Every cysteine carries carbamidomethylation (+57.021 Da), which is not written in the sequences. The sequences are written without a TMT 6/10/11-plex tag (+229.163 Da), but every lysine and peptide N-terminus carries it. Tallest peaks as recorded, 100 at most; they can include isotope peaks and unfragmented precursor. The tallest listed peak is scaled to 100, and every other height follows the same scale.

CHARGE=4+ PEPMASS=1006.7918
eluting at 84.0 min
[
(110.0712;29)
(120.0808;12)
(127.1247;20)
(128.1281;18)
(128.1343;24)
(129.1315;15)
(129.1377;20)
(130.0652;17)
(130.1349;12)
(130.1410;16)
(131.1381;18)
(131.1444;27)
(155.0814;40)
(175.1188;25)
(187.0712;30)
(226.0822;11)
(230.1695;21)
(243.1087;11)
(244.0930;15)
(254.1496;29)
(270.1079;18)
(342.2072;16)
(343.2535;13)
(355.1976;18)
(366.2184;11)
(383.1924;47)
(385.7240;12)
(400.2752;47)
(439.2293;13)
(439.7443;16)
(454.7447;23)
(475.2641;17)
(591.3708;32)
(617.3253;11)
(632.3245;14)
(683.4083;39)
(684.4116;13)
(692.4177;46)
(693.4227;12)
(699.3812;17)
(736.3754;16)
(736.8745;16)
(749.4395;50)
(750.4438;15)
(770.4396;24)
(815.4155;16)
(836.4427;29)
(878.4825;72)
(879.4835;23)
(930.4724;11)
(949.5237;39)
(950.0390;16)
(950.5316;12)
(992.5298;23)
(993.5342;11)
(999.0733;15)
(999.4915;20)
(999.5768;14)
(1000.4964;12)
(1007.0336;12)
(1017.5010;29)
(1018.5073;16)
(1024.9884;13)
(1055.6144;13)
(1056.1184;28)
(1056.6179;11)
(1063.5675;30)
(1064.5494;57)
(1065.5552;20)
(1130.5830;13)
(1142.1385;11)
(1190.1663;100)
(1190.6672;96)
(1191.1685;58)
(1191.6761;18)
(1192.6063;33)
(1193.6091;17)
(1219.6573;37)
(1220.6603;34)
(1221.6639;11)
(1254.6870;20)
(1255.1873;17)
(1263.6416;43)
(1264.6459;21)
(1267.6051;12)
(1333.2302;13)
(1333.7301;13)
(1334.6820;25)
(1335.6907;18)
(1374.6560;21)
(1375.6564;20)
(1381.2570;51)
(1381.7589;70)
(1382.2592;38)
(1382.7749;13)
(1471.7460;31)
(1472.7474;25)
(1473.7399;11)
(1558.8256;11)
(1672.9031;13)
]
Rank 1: ITFTGEADQAPGVEPGDIVLLLQEKEHEVFQR
Certainty: 99%
Elemental formula: C175[13C]8H289N43[15N]2O56
Precursor mass error: +0.5 ppm
Share of listed intensity explained: 63%
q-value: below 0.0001
Source protein: DnaJ homolog subfamily A member 2 (Dnaja2, Q9QYJ0)
Protein's organism: Mus musculus
Measured neutral mass: 4023.138 Da
Residues the ladder does not order: T2-F3, P11-V13, P15-D17, V19-L22, Q23-E26, H27-Q31
Fragment annotation:
* 1190.1663 = y18 2+
* 1190.6672 = y18 2+ 13C
* 878.4825 = b6
* 1381.7589 = y22 2+ 13C
* 1191.1685 = y18 2+ 13C2
* 1064.5494 = b8
* 1381.2570 = y22 2+
* 749.4395 = b5
* 383.1924 = int. PGVE
* 692.4177 = b4
* 1263.6416 = b10
* 155.0814 = int. PG
* 949.5237 = b7
* 1382.2592 = y22 2+ 13C2
* 1192.6063 = b9
* 591.3708 = b3
* 187.0712 = int. GE
* 254.1496 = int. PGV
* 110.0712 = imm H
* 1056.1184 = y15 2+ 13C
* 131.1444 = reporter
* 175.1188 = y1
* 128.1343 = reporter
* 879.4835 = b6 13C
* 1264.6459 = b10 13C
* 230.1695 = intact tag
* 1065.5552 = b8 13C
* 129.1377 = reporter
* 1254.6870 = y19 2+
* 127.1247 = reporter
* 128.1281 = reporter
* 270.1079 = int. PGD
* 1191.6761 = y18 2+ 13C3
* 131.1381 = reporter
* 1193.6091 = b9 13C
* 1255.1873 = y19 2+ 13C
* 815.4155 = y6
* 130.1410 = reporter
* 244.0930 = int. DQ
* 129.1315 = reporter
* 750.4438 = b5 13C
* 999.0733 = y14 2+
* 999.5768 = y14 2+ 13C
* 1055.6144 = y15 2+
* 343.2535 = b1
* 950.5316 = b7 13C
* 130.1349 = reporter
* 693.4227 = b4 13C
* 120.0808 = imm F
* 1558.8256 = y10
* 1056.6179 = y15 2+ 13C2
Probable second peptide in the scan: GLPWSCSIEDVQNFLSDCTIHDGVAGVHFIYTR, 4+, precursor 1006.49. Ions: b2 400.2752, y3 439.2293, b4 683.4083, y5 699.3812, b5 770.4396, y6 836.4427, b6 930.4724, y8 992.5298, b7 1017.5010, y9 1063.5675, b8 1130.5830, y11 1219.6573, y12 1334.6820, b10 1374.6560, y13 1471.7460

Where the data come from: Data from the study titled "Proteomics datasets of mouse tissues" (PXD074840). Sample from Mus musculus. Tissue lysis in RIPA, acetone precipitation, trypsin digestion, TMT11plex labelling, ZIC-HILIC glycopeptide enrichment; Vanquish Neo nanoLC, Orbitrap Exploris 240, DDA stepped HCD. Protein cleavage by trypsin. Fragmentation: HCD; instrument: Orbitrap Exploris 240.